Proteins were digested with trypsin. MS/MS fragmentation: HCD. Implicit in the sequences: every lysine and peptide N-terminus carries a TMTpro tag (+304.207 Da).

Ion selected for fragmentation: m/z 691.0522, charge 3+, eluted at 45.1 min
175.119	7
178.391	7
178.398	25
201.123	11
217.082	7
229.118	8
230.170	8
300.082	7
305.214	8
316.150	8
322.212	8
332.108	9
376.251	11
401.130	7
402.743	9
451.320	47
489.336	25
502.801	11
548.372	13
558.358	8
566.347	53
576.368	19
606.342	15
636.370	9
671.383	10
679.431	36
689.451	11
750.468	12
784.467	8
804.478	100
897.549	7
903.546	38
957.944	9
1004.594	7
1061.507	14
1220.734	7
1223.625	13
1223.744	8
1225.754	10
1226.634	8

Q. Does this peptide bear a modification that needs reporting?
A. No, none.

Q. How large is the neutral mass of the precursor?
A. (m/z − 1.00728) × 3 = 2070.135 Da.

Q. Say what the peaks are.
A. b5 (804.478) | y2 (566.347) | y1 (451.320) | b6 (903.546) | y3 (679.431) | b2 (489.336) | b3 (576.368) | a3 (548.372) | y4 (750.468) | b4 (689.451) | internal-IS (201.123) | b1 (376.251) | internal-TDD (332.108) | internal-SLD (316.150) | cleaved tag (305.214) | b3-H2O (558.358) | internal-LD (229.118) | b7 (1004.594) | internal-TD (217.082)

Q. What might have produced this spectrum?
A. AISLDVTDDSALDK - 99%

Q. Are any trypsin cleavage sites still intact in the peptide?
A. No, none.

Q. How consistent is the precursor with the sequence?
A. The m/z calculates to 691.0520, so the error is +0.3 ppm.